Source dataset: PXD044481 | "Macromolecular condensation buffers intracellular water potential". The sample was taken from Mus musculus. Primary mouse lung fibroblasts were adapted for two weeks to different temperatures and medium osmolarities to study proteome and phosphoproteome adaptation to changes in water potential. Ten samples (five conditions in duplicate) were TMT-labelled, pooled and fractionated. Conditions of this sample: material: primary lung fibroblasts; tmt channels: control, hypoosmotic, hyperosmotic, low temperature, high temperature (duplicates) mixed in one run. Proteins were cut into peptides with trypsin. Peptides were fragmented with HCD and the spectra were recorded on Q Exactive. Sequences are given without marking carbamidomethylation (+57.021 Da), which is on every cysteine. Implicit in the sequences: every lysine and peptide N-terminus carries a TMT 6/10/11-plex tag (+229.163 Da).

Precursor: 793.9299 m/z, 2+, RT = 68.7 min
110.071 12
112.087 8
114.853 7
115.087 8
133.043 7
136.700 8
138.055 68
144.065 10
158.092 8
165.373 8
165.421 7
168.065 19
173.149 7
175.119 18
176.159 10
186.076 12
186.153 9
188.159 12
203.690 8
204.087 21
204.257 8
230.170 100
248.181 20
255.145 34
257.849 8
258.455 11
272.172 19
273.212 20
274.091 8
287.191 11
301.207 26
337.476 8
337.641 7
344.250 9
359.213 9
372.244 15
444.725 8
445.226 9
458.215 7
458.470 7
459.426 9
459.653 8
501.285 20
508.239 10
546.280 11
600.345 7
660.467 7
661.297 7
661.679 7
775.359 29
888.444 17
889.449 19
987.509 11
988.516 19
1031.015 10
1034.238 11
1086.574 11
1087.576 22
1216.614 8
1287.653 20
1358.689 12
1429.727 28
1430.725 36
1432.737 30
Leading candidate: AAECNIVVTQPR (0.99)
Mods: only the fixed ones; Theoretical neutral mass: 1585.8449 Da; Error: +0.2 ppm; Explained intensity: 37%; Cleavages seen: 9 of 11; Protein match: ATP-dependent RNA helicase A (Dhx9, O70133); Measured neutral mass: 1585.845 Da
Identified fragments: 230.17: intact tag; 255.15: y2-NH3; 775.36: b5; 301.21: b1; 273.21: a1; 501.29: b3; 272.17: y2; 175.12: y1; 888.44: b6; 372.24: b2; 1086.57: b8; 987.51: b7; 344.25: a2; 112.09: R-NH3 immonium; 158.09: y1-NH3; 133.04: C(cam) immonium; 600.35: y5